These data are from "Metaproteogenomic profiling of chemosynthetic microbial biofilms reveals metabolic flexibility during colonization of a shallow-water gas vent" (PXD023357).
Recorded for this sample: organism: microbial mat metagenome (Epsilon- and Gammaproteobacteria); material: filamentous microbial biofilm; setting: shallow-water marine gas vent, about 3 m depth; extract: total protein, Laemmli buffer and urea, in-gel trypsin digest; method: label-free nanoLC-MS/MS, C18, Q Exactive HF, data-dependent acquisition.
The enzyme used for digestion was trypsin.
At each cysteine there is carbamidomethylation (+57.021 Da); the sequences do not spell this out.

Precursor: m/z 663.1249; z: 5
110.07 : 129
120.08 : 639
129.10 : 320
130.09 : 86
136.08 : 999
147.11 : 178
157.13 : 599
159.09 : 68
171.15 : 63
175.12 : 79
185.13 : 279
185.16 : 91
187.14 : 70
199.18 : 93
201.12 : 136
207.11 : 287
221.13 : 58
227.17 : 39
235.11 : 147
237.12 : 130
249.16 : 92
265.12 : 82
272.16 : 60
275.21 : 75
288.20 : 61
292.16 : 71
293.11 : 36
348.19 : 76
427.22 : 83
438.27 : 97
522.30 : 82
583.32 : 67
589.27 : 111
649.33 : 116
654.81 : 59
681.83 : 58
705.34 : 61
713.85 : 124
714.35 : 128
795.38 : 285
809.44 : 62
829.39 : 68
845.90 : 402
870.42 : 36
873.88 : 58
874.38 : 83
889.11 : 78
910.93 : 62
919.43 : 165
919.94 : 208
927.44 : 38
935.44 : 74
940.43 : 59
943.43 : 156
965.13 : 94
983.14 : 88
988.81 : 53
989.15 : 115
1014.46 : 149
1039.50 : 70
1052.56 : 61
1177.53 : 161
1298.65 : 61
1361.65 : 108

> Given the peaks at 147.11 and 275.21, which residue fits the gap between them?
The separation is 128.10, consistent with lysine (K) at residue mass 128.09.

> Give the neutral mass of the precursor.
The neutral mass is 3310.588 Da, from (m/z − 1.00728) × 5.

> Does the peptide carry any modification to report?
Yes, it has oxidation on M7.

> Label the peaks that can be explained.
- y1 +K, 147.11
- y2 +K, 275.21
- y3 +Y, 438.27
- y6 +EIE, 809.44
- y8 +DK, 1052.56
- y10^2+ +NM, 649.33
- y11^2+ +E, 713.85
- y12^2+ +Y, 795.38
- y13^2+ +T, 845.90
- y14^2+ +F, 919.43
- b2 +AL, 185.13
- b8, 935.44
- b12, 1361.65
- y1-H2O, 129.10
- y1-NH3, 130.09
- y11-NH3^2+, 705.34
- y14-NH3^2+, 910.93
- a2, 157.13
- internal TY-CO, 237.12
- internal TY, 265.12
- internal YK, 292.16
- internal YE, 293.11
- internal PTLD, 427.22
- Imm-F, 120.08
- Imm-Y, 136.08
- y11^2+ isotope, 714.35
- y14^2+ isotope, 919.94

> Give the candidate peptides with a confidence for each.
ALFANDM[Oxidation]RPTLDIFTYENMDKEIEYKK
Confidence: 99%

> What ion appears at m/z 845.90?
m/z 845.90: y13^2+, the last 13 residues (TYENMDKEIEYKK), charge 2+.

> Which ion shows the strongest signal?
The ion at m/z 136.08 is Imm-Y, corresponding to the immonium ion of tyrosine.